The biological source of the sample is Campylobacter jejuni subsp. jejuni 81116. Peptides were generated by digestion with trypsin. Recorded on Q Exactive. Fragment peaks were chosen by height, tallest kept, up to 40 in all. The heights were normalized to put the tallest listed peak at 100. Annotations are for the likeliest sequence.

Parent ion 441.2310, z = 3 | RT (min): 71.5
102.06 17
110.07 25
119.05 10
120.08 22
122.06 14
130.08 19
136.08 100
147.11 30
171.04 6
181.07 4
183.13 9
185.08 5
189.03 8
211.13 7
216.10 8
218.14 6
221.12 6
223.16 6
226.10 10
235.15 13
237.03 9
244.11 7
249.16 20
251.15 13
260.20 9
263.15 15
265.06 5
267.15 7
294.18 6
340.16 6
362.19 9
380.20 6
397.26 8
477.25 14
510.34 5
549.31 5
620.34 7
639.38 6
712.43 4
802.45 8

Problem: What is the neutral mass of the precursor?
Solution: From (m/z − 1.00728) × 3 we get 1320.671 Da.

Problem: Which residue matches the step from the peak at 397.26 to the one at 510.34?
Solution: gap=113.08; residue=leucine or isoleucine (L/I); residue mass=113.08

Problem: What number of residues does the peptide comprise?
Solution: The peptide is 10 residues long.

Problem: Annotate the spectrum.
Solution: 260.20 = y2 +LK; 397.26 = y3 +H; 510.34 = y4 +L; 639.38 = y5 +E; 802.45 = y6 +Y; 249.16 = a2; 102.06 = immonium E; 110.07 = immonium H; 136.08 = immonium Y

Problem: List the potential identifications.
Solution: {"YLNEYELHLK": "near certain"}

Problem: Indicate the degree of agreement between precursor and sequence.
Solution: Against the calculated m/z of 441.2311, the error is -0.2 ppm.

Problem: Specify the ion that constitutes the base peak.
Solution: m/z 136.08 is labelled immonium Y, which refers to the immonium ion of tyrosine.

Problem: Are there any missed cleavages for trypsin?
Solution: It has none.